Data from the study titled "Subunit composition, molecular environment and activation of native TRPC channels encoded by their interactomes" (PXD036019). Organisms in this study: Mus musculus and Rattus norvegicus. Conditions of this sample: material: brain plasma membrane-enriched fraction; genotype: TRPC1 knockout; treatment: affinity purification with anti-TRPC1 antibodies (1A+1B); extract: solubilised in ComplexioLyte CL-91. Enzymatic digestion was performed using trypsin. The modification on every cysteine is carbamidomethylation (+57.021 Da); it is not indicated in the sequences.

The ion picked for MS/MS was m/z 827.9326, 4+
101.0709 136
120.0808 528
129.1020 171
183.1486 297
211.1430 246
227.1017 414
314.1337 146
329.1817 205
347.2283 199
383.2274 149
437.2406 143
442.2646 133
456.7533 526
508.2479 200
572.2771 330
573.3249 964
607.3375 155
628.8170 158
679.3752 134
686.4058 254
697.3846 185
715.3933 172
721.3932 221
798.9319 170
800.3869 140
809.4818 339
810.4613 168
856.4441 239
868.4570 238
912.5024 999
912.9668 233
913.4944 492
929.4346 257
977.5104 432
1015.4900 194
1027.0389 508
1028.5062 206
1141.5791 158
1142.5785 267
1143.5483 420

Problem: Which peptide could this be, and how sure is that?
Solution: LPPEVANFM(ox)QLVELDVSRNDIPEIPESIK 98%

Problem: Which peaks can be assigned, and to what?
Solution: [(347.23, "y3"), (573.32, "y5"), (686.41, "y6"), (912.50, "y8"), (456.75, "y8++"), (798.93, "y14++"), (856.44, "y15++"), (977.51, "y17++"), (1027.04, "y18++"), (211.14, "b2"), (437.24, "b4"), (607.34, "b6"), (721.39, "b7"), (868.46, "b8"), (1015.49, "b9"), (1143.55, "b10"), (1142.58, "b20++"), (129.10, "y1-H2O"), (183.15, "a2"), (227.10, "internal PE"), (314.13, "internal PES"), (101.07, "Imm-Q"), (120.08, "Imm-F"), (913.49, "y8 M+1")]

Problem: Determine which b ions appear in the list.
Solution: b2, b4, b6, b7, b8, b9, b10 and b20.

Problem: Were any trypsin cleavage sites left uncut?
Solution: 1 in total, after R18.

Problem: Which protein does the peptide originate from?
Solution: Protein scribble homolog (Scrib, Q80U72, Mus musculus), residues 74 to 102 (not unique: other genes encoding it, 2).